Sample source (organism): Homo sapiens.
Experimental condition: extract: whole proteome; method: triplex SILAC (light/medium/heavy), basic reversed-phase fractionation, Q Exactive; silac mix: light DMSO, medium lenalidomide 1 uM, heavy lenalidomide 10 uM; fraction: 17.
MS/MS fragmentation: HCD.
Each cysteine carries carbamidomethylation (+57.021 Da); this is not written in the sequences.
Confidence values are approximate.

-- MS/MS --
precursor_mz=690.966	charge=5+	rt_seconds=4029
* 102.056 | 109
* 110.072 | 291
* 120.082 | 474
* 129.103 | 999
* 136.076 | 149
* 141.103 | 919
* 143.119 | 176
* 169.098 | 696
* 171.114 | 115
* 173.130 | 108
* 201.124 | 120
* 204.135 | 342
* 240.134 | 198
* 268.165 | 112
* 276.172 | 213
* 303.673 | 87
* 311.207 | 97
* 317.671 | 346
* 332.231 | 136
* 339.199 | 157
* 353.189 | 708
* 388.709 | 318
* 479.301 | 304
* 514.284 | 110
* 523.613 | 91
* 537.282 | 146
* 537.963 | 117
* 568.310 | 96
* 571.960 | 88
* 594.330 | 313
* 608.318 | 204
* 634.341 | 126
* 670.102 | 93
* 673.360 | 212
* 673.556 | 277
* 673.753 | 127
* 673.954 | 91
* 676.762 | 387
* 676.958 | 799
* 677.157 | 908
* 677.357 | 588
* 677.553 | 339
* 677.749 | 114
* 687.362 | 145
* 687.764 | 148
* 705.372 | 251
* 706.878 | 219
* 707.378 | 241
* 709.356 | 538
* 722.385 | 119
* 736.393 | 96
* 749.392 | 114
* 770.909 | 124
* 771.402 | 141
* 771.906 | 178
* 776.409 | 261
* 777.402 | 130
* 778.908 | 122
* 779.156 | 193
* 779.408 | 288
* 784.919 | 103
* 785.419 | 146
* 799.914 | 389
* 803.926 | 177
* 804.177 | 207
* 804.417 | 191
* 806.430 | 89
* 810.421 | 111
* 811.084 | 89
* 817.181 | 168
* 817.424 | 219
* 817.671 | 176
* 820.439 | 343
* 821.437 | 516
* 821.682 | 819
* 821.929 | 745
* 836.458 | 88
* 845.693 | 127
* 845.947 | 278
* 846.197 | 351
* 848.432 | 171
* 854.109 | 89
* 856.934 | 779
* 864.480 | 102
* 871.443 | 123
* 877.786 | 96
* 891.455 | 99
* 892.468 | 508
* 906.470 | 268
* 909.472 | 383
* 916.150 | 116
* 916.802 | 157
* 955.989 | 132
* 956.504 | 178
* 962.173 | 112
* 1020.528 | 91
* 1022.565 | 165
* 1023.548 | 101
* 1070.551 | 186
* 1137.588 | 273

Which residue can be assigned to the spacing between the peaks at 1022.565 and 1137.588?
Between the peaks lies a gap of 115.023, matching aspartate (D), for which the residue mass is 115.027.

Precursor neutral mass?
In daltons, 3449.794, from (m/z − 1.00728) × 5.

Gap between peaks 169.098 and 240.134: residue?
The separation is 71.036, consistent with alanine (A) at residue mass 71.037.

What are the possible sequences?
* APAVTQHAPYFKGTAVVNGEFKDLSLDDFKGK: high, 99%

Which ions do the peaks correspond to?
Imm-E = 102.056, Imm-H = 110.072, Imm-F = 120.082, y1-H2O = 129.103, Imm-Y = 136.076, a2 = 141.103, internal AV-CO = 143.119, b2 = 169.098, internal AV = 171.114, internal VT-CO = 173.130, internal VT = 201.124, y2 = 204.135, b3 = 240.134, internal PAV = 268.165, internal FK = 276.172, y3 = 332.231, b7++ = 353.189, b8++ = 388.709, y4 = 479.301, b6 = 568.310, y5 = 594.330, p-H2O^5 = 687.362, b7 = 705.372, y12++ = 706.878, y12++ isotope = 707.378, y6 = 709.356, b15++ = 770.909, y13++ = 771.402, y13++ isotope = 771.906, b8 = 776.409, y14++ = 799.914, b23+++ = 810.421, b16++ = 820.439, y15-NH3++ = 848.432, y15++ = 856.934, y8-H2O = 891.455, y24+++ = 892.468, y16++ = 906.470, y8 = 909.472, y25+++ = 916.150, y9 = 1022.565, y20++ = 1070.551, y10 = 1137.588

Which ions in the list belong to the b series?
b2, b3, b6, b7, b8, b15, b16 and b23.

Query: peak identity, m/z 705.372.
For m/z 705.372, the assignment is b7: the first 7 residues (APAVTQH), charge 1+.